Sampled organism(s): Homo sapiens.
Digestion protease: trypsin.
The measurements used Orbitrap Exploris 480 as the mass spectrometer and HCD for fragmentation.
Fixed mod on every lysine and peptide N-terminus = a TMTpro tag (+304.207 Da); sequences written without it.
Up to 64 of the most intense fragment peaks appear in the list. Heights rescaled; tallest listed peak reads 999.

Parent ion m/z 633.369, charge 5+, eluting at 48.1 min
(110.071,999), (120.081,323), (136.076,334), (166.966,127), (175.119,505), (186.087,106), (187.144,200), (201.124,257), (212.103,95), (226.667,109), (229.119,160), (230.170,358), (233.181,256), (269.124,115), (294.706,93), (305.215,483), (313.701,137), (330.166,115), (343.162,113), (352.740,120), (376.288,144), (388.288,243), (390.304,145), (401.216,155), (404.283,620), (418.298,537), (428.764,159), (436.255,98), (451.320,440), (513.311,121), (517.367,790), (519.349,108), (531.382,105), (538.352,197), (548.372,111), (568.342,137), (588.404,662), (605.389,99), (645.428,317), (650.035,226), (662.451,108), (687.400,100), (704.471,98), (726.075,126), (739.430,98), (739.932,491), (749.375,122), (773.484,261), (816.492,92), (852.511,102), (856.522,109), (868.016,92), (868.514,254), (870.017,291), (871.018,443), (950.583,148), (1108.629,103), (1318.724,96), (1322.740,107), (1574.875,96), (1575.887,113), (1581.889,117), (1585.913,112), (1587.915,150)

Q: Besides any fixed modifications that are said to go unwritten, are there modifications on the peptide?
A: The answer is no.

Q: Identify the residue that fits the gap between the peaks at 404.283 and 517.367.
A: The match is leucine or isoleucine (L/I): gap 113.084, residue mass 113.084.

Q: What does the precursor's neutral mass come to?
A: 3161.809 Da, found by subtracting 1.00728 from the m/z and multiplying the difference by 5.

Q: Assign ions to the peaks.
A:
y1+	451.320
y2+	548.372
y3+	704.471
y3++	352.740
y9++	816.492
y10+++	568.342
y12+++	650.035
y14+++	726.075
b1+	404.283
b2+	517.367
b3+	588.404
b4+	645.428
b5+	773.484
b6-H2O+	856.522
a1+	376.288
int TLD	330.166
int DIN	343.162
intact tag	305.215

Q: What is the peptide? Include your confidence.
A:
- VLAGQTLDINMAGEPKPDRPK	firm, 99%